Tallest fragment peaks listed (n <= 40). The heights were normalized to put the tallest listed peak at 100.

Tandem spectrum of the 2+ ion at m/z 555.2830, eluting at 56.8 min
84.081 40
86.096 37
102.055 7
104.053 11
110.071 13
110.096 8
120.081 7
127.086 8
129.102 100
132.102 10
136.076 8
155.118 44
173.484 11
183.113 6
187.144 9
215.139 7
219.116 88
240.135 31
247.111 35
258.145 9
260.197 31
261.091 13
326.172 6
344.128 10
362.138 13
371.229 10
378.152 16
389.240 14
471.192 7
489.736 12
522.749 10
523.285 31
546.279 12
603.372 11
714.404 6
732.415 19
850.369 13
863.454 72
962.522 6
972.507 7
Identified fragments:
- 132.102: y1
- 260.197: y2
- 389.240: y3
- 603.372: y5
- 732.415: y6
- 863.454: y7
- 962.522: y8
- 247.111: b2
- 378.152: b3
- 850.369: b7
- 489.736: b8²⁺
- 371.229: y3-H2O
- 714.404: y6-H2O
- 183.113: b2-CH4SO
- 219.116: a2
- 523.285: prec-CH4SO²⁺
- 546.279: prec-H2O²⁺
- 187.144: int(TI-CO)
- 215.139: int(TI)
- 240.135: int(EK-H2O)
- 258.145: int(EK)
- 261.091: int(ME)
- 344.128: int(MET-H2O)
- 362.138: int(MET)
- 84.081: immonium K-NH3
- 86.096: immonium L/I
- 102.055: immonium E
- 104.053: immonium M
Sequences that fit: {"M[Oxidation]VMETIEKI": "almost certain"}
Calculated mass: 1108.5508 Da
Mass error: +0.6 ppm
Bonds covered: 7 of 8
Protein match: Splicing factor 3B subunit 1 (SF3B1, O75533)
Protein positions: 867-875
Taxon: Homo sapiens
Order not shown by the fragments: T5-I6

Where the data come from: The sample analysed here came from Homo sapiens. Sample details: run type: fraction series; strain: SK-N-MC expressing HLA-A*02:01; material: cells; health: Ewing sarcoma; treatment: interferon gamma; dose: 100 IU/mL; time: 24 h; extract: HLA class I peptides (bb7.2 immunoprecipitation); fraction: 2. Sample preparation did not include digestion with a protease. Instrument and fragmentation method: Orbitrap Fusion, HCD.